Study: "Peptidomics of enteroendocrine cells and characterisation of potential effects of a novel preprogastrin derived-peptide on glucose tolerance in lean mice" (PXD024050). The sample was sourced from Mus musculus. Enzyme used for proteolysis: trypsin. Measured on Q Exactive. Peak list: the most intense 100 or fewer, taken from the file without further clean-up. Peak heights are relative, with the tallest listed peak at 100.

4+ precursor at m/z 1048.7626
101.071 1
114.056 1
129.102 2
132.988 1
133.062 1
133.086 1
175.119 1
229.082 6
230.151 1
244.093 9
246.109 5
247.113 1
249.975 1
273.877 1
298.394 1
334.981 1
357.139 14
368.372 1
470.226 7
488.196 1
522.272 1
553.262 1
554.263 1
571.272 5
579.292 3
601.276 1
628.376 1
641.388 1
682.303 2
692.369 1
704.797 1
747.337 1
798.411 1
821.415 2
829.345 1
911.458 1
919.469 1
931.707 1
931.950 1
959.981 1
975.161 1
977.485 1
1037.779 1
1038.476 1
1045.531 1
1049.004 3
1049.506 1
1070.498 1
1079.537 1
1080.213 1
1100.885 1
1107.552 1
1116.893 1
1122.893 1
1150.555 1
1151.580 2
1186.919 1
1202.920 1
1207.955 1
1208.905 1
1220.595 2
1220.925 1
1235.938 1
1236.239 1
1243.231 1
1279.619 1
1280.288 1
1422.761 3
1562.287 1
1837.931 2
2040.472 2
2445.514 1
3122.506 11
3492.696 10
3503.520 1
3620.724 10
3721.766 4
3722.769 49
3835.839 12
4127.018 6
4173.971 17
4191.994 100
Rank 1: (ac)-ADQLTEEQIAEFKEAFSLFDKDGDGTITTKELGTVM(ox)R
Confidence: 0.90
Chemical formula: C182H287N45O66S
Monoisotopic mass: 4191.0206 Da
Backbone bonds with an ion: 16 of 36
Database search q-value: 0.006
Ion assignments: 175.119 is y_1 +R | 522.272 is y_4 +TVM(ox) | 579.292 is y_5 +G | 692.369 is y_6 +L | 821.415 is y_7 +E | 1422.761 is y_13 | 1837.931 is y_17 | 919.469 is y_17^2+ | 1150.555 is y_21^2+ | 3122.506 is y_28 | 3492.696 is y_31 +EQI | 3722.769 is y_33 +TE | 3835.839 is y_34 +L | 114.056 is b_1 +(ac)-A | 229.082 is b_2 +D | 357.139 is b_3 +Q | 470.226 is b_4 +L | 571.272 is b_5 +T | 829.345 is b_7 +EE | 1070.498 is b_9 +QI | 628.376 is y_6-CH4SO | 553.262 is b_5-H2O | 682.303 is b_6-H2O | 1038.476 is b_18-NH3^2+ | 4191.994 is p | 230.151 is TK internal | 244.093 is DQ internal | 488.196 is TEEQ internal | 101.071 is imm. Q | 554.263 is b_5-H2O 13C